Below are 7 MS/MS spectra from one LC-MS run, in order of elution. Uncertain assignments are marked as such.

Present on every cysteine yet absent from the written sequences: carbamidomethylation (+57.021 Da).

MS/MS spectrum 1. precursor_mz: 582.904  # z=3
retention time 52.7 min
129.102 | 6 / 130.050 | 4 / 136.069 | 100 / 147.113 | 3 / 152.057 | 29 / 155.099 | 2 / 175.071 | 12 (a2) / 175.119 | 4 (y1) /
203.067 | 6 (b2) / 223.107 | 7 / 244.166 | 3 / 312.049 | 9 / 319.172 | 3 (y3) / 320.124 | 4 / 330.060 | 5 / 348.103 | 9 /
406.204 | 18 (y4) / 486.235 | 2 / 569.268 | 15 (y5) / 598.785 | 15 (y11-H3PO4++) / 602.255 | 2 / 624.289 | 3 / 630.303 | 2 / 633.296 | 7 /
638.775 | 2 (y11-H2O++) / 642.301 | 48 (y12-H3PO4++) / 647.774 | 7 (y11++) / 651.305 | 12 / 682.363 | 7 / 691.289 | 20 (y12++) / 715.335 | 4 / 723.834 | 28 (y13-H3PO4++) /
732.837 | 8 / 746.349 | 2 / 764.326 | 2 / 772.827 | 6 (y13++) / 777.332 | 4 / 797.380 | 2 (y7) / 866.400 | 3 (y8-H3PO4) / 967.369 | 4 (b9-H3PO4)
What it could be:
* DSYSSSRS[Phospho]DLYSSGR (0.40)
* DSYSSS[Phospho]RSDLYSSGR (0.35)
* DSYSS[Phospho]SRSDLYSSGR (0.25)
Localization is not certain.
Protein match: RNA-binding motif protein, X chromosome (RBMX, P38159)
Species: Homo sapiens

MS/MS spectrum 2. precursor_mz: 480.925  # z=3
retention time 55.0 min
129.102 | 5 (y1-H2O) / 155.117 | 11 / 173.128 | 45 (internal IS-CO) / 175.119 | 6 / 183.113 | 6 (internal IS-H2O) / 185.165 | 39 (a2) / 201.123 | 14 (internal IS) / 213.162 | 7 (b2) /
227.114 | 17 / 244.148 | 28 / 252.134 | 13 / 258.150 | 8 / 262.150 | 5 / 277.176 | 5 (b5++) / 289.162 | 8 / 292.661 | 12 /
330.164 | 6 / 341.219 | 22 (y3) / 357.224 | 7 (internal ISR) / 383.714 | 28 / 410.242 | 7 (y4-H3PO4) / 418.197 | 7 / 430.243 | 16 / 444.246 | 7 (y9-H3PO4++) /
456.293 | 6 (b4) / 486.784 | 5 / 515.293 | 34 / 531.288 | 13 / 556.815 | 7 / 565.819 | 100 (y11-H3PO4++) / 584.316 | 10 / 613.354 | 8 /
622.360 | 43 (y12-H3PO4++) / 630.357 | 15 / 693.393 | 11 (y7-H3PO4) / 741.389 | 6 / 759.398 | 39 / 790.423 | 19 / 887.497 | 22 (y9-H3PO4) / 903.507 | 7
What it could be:
* VISRPPPSVS[Phospho]PPK (0.90)
* VISRPPPS[Phospho]VSPPK (0.10)
Localization is not certain.
Mods: phosphorylation on S10
Monoisotopic mass: 1439.7538 Da
Intensity explained: 51%
Bond coverage: 4 of 12
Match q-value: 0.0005
Protein match: Lysine-specific demethylase 2B (KDM2B, Q8NHM5)
Species: Homo sapiens

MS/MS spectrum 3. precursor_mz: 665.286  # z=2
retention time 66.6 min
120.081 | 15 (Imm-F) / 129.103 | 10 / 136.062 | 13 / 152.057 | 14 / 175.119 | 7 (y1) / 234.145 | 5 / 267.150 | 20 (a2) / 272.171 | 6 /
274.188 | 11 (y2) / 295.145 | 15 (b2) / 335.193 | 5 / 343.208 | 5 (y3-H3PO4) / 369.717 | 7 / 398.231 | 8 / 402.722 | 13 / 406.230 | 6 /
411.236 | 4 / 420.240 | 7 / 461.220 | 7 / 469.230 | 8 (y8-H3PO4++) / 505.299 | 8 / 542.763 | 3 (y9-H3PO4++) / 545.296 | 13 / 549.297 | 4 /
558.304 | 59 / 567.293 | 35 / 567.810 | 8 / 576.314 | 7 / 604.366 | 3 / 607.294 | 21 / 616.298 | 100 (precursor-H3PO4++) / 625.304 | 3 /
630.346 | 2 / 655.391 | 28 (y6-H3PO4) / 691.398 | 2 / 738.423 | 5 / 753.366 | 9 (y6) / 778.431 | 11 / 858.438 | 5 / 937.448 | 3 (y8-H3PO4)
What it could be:
* FFTT[Phospho]PSKS[Phospho]VR (0.50)
* FFT[Phospho]TPSKS[Phospho]VR (0.40)
Localization is not certain.
Protein match: Ribosomal L1 domain-containing protein 1 (RSL1D1, O76021)
Species: Homo sapiens

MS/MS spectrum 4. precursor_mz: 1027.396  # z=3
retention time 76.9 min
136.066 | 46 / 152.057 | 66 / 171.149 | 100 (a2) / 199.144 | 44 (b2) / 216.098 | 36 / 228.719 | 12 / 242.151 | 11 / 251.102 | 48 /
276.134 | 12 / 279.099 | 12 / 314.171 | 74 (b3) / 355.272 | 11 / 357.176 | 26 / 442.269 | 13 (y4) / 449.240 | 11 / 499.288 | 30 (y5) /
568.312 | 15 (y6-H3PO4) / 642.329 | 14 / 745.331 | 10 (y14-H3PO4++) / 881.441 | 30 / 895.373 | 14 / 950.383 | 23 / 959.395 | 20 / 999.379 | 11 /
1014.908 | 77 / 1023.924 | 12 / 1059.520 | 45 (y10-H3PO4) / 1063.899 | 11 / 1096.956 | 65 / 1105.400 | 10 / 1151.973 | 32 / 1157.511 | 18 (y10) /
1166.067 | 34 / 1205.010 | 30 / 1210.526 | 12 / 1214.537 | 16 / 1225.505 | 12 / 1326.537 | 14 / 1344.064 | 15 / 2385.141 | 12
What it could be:
* VVDYSQFQES[Phospho]DDADEDYGRDS[Phospho]GPPTK (0.45)
* VVDYS[Phospho]QFQESDDADEDYGRDS[Phospho]GPPTK (0.30)
* VVDY[Phospho]SQFQESDDADEDYGRDS[Phospho]GPPTK (0.15)
Localization is not certain.
Protein match: Nuclear ubiquitous casein and cyclin-dependent kinase substrate 1 (NUCKS1, Q9H1E3)
Species: Homo sapiens

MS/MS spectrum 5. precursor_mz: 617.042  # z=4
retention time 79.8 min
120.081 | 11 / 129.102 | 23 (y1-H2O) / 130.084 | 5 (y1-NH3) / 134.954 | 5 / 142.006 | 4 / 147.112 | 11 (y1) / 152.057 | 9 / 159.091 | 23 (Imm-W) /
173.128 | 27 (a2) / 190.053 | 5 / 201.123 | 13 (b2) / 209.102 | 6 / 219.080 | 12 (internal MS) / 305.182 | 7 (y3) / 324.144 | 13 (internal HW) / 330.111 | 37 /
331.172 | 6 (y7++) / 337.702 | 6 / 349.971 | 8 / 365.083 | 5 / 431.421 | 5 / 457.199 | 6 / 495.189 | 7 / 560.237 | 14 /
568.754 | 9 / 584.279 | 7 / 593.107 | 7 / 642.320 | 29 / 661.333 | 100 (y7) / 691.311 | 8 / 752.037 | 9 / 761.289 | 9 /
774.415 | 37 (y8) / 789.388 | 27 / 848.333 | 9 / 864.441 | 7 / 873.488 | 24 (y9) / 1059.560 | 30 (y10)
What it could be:
* LSSESHHGGS[Phospho]PIHWVLPAGMSAK (0.60)
* LSS[Phospho]ESHHGGSPIHWVLPAGMSAK (0.15)
* LSSES[Phospho]HHGGSPIHWVLPAGMSAK (0.15)
Localization is not certain.
Protein match: YTH domain-containing protein 1 (YTHDC1, Q96MU7)
Species: Homo sapiens

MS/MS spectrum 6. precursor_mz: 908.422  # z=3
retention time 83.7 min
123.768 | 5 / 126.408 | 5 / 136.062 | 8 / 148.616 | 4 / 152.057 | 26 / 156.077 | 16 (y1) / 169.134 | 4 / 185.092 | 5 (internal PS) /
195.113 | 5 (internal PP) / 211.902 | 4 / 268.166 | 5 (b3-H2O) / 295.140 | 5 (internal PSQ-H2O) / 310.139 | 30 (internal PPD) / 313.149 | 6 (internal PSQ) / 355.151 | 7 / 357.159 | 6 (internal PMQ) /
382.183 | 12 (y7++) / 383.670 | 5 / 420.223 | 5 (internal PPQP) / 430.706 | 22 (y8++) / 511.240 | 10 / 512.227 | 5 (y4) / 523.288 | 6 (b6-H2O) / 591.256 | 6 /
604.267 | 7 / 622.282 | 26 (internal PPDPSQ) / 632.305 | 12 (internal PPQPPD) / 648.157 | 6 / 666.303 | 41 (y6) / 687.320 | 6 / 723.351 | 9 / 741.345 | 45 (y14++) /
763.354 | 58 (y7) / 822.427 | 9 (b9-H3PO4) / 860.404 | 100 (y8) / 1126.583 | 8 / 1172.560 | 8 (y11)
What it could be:
* ATLGPTPTT[Phospho]PPQPPDPSQPPPGPMQH (0.40)
* ATLGPT[Phospho]PTTPPQPPDPSQPPPGPMQH (0.35)
* ATLGPTPT[Phospho]TPPQPPDPSQPPPGPMQH (0.10)
* AT[Phospho]LGPTPTTPPQPPDPSQPPPGPMQH (0.05)
Localization is not certain.
Protein match: E3 ubiquitin-protein ligase PPP1R11 (PPP1R11, O60927)
Species: Homo sapiens

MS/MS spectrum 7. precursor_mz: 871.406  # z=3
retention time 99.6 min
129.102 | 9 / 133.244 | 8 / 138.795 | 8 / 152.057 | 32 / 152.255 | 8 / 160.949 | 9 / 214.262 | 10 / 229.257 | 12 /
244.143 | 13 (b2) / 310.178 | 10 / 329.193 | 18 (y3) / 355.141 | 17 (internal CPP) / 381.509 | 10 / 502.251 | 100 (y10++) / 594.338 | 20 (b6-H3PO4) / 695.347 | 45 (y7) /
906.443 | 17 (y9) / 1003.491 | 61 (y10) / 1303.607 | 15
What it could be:
* SRPALS[Phospho]PLGDIDFCPPNPGPDGPR (0.85)
Mods: phosphorylation on S6
Monoisotopic mass: 2611.1890 Da
Intensity explained: 69%
Bond coverage: 5 of 23
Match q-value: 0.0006
Protein match: Proline-rich protein 12 (PRR12, Q9ULL5)
Species: Homo sapiens

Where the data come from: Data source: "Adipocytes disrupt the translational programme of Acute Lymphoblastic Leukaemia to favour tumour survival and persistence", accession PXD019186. Sample source (organism): Homo sapiens. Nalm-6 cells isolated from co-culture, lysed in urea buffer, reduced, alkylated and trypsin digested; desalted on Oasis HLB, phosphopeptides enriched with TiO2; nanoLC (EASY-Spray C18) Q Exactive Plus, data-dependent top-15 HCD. The sample: strain: Nalm-6; material: leukaemia cells isolated from co-culture; health: acute lymphoblastic leukaemia; medium: RPMI 1640 with 10% FBS; extract: phosphopeptides (TiO2 enrichment). Peptides were generated by digestion with trypsin.